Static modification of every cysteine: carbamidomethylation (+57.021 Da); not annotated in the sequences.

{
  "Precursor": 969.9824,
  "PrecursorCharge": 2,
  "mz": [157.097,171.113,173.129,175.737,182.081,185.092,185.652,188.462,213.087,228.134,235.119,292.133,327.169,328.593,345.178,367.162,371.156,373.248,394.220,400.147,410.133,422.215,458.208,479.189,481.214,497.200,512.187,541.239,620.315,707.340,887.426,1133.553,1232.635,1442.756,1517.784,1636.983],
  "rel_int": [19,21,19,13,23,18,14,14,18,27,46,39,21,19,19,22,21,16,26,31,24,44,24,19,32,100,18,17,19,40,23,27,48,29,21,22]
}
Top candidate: GIGGHPTPSTEVVPLPHDE
Probability correct: 0.90
Chemical formula: C85H131N23O29; Monoisotopic mass: 1937.9483 Da; Intensity explained: 56%; Bonds covered: 8 of 18; Observed mass: 1937.950 Da
Ion assignments: 157.097 PS-CO internal, 171.113 b2, 185.092 PS internal, 228.134 b3, 235.119 HP internal, 394.220 a5, 400.147 y3, 422.215 b5, 479.189 y4-H2O, 497.200 y4, 620.315 b7, 707.340 y6, 887.426 b10-H2O, 1133.553 b12, 1232.635 b13, 1442.756 b15

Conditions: The material is from Caenorhabditis elegans. Conditions of this sample: strain: syp-4::ha(ie29); gfp::cosa-1(meIs8); genotype: HA-tagged SYP-4, GFP-tagged COSA-1; material: meiotic nuclei from germline; time: young adult (48 hours after L1); medium: peptone-enriched nematode growth medium with E. coli OP50; treatment: bait: anti-HA antibody (SYP-4::HA); extract: anti-HA immunoprecipitation, in-gel digestion. The proteins were cleaved with chymotrypsin.